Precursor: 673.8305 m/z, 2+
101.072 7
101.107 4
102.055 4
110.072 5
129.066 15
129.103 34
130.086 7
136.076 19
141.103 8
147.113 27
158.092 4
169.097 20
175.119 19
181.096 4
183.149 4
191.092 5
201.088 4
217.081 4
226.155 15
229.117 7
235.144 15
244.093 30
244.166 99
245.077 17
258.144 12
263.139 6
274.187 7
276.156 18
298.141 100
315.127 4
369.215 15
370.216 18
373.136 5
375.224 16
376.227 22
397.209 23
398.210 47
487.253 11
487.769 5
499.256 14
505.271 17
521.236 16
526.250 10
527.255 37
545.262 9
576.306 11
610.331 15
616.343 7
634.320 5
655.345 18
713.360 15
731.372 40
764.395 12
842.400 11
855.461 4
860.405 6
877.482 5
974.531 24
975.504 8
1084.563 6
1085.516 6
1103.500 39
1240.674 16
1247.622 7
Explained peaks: 147.113 y_1 +K, 244.166 y_2 +P, 764.395 y_7, 877.482 y_8 +L, 974.531 y_9 +P, 487.769 y_9 2+, 129.066 b_2 +GA, 244.093 b_3 +D, 373.136 b_4 +E, 1103.500 b_11, 129.103 y_1-H2O, 130.086 y_1-NH3, 226.155 y_2-H2O, 101.072 a_2, 397.209 internal EPLG, 616.343 internal PLGGYK, 101.107 K immonium, 102.055 E immonium, 136.076 Y immonium
Likeliest peptide: GADEPLGGYKDPK - 99%
PTMs: none; Elemental formula: C59H91N15O21; Error: -3.7 ppm; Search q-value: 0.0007; Precursor neutral mass: 1345.646 Da; Order not fixed by the main ion series: G1-A2, G7-D11

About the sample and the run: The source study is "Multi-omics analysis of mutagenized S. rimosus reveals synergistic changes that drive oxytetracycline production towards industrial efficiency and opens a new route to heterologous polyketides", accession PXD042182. The sample was prepared from Streptomyces rimosus subsp. rimosus. Sample details: material: cells. The peptides result from digestion with trypsin. Acquisition was done on Q Exactive HF. Peaks come from MaxQuant's processed lists, in which most multiply charged fragments are given as 1+.